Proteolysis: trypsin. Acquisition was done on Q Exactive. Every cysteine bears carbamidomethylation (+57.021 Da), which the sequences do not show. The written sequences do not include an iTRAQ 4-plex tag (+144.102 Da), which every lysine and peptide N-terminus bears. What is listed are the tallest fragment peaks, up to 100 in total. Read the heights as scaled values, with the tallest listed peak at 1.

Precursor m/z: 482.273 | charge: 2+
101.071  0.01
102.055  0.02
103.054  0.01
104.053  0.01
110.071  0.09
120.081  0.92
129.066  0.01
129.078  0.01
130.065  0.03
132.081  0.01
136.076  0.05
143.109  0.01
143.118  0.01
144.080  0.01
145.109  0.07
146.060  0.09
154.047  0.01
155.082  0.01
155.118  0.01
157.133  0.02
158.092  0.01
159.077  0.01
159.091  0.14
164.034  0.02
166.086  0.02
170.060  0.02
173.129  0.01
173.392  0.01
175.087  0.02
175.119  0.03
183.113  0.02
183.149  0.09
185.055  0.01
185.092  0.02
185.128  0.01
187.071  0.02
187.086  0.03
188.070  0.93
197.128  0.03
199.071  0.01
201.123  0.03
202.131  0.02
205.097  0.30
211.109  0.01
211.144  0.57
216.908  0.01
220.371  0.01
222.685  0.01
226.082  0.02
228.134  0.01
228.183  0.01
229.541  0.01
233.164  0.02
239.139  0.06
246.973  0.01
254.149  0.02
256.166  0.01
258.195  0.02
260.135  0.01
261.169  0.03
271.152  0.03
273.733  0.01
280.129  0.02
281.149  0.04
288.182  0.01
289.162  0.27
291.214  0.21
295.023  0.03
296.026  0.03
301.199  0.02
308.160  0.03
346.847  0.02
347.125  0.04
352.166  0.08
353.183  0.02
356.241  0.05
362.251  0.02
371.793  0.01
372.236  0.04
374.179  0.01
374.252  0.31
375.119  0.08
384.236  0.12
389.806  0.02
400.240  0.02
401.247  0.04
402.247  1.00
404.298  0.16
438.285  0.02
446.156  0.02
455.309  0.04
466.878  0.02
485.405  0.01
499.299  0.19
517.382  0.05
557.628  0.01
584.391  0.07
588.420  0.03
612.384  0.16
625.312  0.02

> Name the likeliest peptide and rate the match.
GSIPIFW, 98%

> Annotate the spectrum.
120.081: imm. F
145.109: intact tag
159.091: imm. W
173.129: SI-CO internal
183.113: SI-H2O internal
183.149: IP-CO internal
187.086: y1-H2O
201.123: SI internal
202.131: b1
205.097: y1
211.144: IP internal
261.169: a2
271.152: b2-H2O
289.162: b2
352.166: y2
374.252: a3
384.236: b3-H2O
402.247: b3
499.299: b4
584.391: a5
612.384: b5

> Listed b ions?
b1, b2, b3, b4 and b5.

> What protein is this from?
Phosphatidylinositol-3-phosphatase SAC1 (Sacm1l, Q9EP69), residues 258 to 264.

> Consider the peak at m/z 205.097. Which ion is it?
The annotation at m/z 205.097 is y1, which stands for the last residue (W), charge 1+.

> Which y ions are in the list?
y1 and y2.